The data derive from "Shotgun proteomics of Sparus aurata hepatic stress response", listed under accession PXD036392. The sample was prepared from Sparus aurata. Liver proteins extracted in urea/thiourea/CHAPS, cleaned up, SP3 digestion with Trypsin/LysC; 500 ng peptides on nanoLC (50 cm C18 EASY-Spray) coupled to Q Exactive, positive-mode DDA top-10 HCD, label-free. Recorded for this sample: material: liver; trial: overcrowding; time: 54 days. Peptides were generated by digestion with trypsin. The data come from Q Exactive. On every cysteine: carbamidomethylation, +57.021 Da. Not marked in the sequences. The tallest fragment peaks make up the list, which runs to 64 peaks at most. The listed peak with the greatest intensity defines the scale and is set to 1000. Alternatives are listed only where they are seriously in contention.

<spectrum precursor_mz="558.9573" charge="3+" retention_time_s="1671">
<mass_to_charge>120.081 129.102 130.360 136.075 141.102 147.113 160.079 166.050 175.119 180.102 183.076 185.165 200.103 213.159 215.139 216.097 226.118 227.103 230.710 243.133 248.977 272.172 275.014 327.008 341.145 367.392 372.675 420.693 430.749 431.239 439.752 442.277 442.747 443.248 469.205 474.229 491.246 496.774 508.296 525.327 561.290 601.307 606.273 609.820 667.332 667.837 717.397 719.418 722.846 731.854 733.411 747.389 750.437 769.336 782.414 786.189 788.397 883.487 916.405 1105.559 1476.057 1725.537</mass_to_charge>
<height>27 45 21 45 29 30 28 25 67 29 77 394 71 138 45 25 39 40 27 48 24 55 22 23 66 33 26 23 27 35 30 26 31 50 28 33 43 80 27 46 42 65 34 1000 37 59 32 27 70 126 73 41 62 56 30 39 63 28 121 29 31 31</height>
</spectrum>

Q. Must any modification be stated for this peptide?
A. No reportable modification.

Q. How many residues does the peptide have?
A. The peptide has 14 residues.

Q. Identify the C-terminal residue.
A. Arginine [R].

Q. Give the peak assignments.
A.
175.119 → y1
185.165 → a2
213.159 → b2
215.139 → internal LE-CO
226.118 → internal QP
227.103 → internal PE
243.133 → internal LE
272.172 → y2
341.145 → internal PEN
431.239 → y7-NH3²⁺
439.752 → y7²⁺
469.205 → internal PENQ
496.774 → y8²⁺
508.296 → y4-NH3
525.327 → y4
561.290 → y9²⁺
601.307 → y10-NH3²⁺
609.820 → y10²⁺
667.332 → y11²⁺
667.837 → y11²⁺ iso1
722.846 → y12-H2O²⁺
731.854 → y12²⁺
733.411 → y6-NH3
750.437 → y6
788.397 → y13²⁺

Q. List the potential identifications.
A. VLEDPENQPQPRPR (very high)

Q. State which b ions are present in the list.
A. b2.

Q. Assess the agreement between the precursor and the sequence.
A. The theoretical m/z is 558.9568, which gives an error of +0.9 ppm.

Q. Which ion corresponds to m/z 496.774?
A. That's y8²⁺ at m/z 496.774, in other words the last 8 residues (NQPQPRPR), charge 2+.

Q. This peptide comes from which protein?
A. Methanethiol oxidase (SELENBP1, A0A671U4Y0), residues 351 to 364.